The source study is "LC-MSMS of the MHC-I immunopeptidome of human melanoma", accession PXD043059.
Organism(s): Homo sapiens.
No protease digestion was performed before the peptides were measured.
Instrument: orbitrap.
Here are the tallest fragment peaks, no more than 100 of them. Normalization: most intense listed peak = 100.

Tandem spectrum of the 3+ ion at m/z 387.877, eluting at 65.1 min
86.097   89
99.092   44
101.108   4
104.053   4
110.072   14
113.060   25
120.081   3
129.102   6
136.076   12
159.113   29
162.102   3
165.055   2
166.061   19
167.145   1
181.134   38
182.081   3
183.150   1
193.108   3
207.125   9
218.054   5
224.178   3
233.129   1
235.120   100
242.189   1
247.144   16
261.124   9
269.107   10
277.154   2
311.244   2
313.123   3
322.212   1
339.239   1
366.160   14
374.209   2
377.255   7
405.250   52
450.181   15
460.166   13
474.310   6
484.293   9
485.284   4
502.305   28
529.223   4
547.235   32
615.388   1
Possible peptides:
- KIYPLPHMY [99%]
PTMs: none
Formula: C57H84N12O12S
Backbone bonds with an ion: 7 of 8
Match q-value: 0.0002
Protein match: Succinate dehydrogenase [ubiquinone] iron-sulfur subunit, mitochondrial (SDHB, P21912)
Order not shown by the fragments: K1-I2
Annotated peaks: {"PH internal": 235.120, "Imm-L/I": 86.097, "b3": 405.250, "y4": 547.235, "b4": 502.305, "y3": 450.181, "Imm-H": 110.072, "PHM internal": 366.160, "Imm-Y": 136.076, "HM internal": 269.107, "YP internal": 261.124, "b4-H2O": 484.293, "PH-CO internal": 207.125, "a3": 377.255, "a4": 474.310, "Imm-M": 104.053, "y4-H2O": 529.223, "a1": 101.108, "b2-H2O": 224.178, "y1": 182.081, "y2": 313.123, "IY internal": 277.154, "IYP internal": 374.209, "b2": 242.189, "b5": 615.388, "YP-CO internal": 233.129}